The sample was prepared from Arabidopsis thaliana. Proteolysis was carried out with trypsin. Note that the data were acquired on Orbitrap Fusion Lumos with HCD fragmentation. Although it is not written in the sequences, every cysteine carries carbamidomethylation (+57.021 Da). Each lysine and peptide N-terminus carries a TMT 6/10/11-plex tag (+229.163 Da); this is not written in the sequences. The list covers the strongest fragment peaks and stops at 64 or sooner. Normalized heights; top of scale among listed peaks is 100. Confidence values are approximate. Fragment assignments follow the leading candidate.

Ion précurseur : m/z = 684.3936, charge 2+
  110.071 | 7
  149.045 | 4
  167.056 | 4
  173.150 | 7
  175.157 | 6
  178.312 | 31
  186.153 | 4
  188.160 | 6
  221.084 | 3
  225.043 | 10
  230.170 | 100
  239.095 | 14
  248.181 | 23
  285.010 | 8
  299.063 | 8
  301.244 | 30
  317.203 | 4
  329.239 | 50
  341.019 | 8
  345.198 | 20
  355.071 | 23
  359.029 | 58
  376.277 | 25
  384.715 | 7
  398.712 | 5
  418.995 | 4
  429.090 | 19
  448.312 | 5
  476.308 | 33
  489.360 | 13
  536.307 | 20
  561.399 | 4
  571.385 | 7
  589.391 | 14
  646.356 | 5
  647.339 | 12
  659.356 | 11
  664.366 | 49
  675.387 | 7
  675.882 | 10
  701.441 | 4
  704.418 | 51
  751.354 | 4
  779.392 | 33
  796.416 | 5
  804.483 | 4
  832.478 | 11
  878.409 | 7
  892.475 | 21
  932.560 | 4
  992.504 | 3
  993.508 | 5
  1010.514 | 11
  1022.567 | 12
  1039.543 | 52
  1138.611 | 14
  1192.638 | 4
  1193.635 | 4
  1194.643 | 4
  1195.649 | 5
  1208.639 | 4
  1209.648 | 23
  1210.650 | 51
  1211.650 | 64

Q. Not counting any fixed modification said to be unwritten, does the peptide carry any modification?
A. No modifications to list.

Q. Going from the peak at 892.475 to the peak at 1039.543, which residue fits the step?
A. The residue matching the gap of 147.068 is phenylalanine (F), residue mass 147.068.

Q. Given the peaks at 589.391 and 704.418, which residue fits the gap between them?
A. A residue mass of 115.027, that of aspartate (D), matches the observed gap of 115.027.

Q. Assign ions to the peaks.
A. 230.17: cleaved tag, 1039.54: y6, 704.42: b4, 329.24: b1, 664.37: y3, 476.31: b2, 779.39: y4, 301.24: a1, 376.28: y1, 892.48: y5, 536.31: y2, 589.39: b3, 647.34: y3-NH3, 832.48: b5, 675.88: prec-NH3^2+, 571.39: b3-H2O, 675.39: prec-H2O^2+, 448.31: a2, 646.36: y3-H2O, 561.40: a3, 804.48: a5, 992.50: b6

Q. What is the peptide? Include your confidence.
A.
1) VFIDQCK (0.99)

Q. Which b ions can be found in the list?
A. b1, b2, b3, b4, b5 and b6.

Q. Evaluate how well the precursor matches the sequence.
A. The theoretical value, m/z 684.3915, yields a relative error of +3.1 ppm.

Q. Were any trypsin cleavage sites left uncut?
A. Count: 0.

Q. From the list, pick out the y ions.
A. y1, y2, y3, y4, y5 and y6.